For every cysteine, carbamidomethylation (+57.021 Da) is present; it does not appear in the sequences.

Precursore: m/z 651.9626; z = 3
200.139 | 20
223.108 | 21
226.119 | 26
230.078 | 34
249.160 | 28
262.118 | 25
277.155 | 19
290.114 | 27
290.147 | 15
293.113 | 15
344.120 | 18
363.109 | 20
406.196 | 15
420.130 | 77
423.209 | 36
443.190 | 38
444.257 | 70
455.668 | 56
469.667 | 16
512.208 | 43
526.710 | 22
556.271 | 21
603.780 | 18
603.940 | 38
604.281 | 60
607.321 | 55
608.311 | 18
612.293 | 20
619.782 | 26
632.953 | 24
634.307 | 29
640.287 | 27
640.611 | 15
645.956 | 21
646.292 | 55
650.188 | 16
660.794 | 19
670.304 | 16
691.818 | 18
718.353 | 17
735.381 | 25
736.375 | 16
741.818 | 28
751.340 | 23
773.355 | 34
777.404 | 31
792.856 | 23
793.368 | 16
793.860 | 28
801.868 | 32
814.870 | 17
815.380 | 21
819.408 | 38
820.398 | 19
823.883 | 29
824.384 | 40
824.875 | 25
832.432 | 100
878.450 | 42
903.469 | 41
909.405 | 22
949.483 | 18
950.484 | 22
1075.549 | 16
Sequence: GSYTYDNVLAPQYPTAR plus a calcium ion in place of two protons (+37.947 Da), site not determined (90%)
Neutral mass: 1952.866 Da
Assigned peaks: [(444.257, "y4"), (607.321, "y5 +Y"), (735.381, "y6 +Q"), (832.432, "y7 +P"), (903.469, "y8 +A"), (691.818, "y12 2+"), (773.355, "y13 2+ +Y"), (823.883, "y14 2+ +T"), (603.940, "y15 3+ +Y"), (632.953, "y16 3+ +S"), (718.353, "y6-NH3"), (814.870, "y14-H2O 2+"), (290.114, "b3-H2O"), (645.956, "prec-H2O 3+"), (646.292, "prec-NH3 3+"), (824.384, "y14 2+ 13C")]

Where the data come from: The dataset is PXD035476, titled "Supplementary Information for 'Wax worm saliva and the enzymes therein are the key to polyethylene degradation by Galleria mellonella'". The biological source of the sample is Galleria mellonella. Experimental condition: material: saliva; time: larva; medium: beeswax. Enzyme: trypsin. Acquisition was done on Q Exactive HF.